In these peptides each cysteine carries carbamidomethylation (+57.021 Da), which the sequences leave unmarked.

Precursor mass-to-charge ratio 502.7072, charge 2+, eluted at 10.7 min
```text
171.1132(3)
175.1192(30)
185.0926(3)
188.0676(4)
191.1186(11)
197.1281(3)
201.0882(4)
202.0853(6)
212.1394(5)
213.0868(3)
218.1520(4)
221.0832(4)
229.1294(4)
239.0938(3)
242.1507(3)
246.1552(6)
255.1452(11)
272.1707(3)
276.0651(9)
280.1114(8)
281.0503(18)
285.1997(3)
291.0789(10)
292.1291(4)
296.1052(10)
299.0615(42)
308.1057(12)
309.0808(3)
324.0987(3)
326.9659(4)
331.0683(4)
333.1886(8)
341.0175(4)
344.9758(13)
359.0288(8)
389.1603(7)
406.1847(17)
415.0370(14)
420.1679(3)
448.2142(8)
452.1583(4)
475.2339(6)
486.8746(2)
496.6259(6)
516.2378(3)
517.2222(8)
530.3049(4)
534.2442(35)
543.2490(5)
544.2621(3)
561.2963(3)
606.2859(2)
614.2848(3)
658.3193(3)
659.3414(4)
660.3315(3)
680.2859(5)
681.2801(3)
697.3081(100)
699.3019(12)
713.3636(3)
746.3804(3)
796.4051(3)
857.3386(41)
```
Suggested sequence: FCYQCAR, 0.99
Explained intensity: 51%; Cleavages seen: 6 of 6; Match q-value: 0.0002; Neutral mass: 1003.400 Da; Order not shown by the fragments: none
Labelled peaks: {"y1": 175.12, "y2": 246.16, "y3": 406.18, "y4": 534.24, "y5": 697.31, "y6": 857.34, "b2": 308.11, "y2-NH3": 229.13, "y3-NH3": 389.16, "y4-H2O": 516.24, "y4-NH3": 517.22, "y5-NH3": 680.29, "a2": 280.11, "internal-YQ": 292.13, "internal-CY-CO": 296.11, "internal-CY": 324.10, "internal-CYQ": 452.16}

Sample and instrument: The sample under study is from Mustela nigripes. Recorded for this sample: material: semen (pooled by diet group); method: C18 nanoLC 60 min, Orbitrap Exploris 480, data-dependent acquisition. Protein cleavage by trypsin.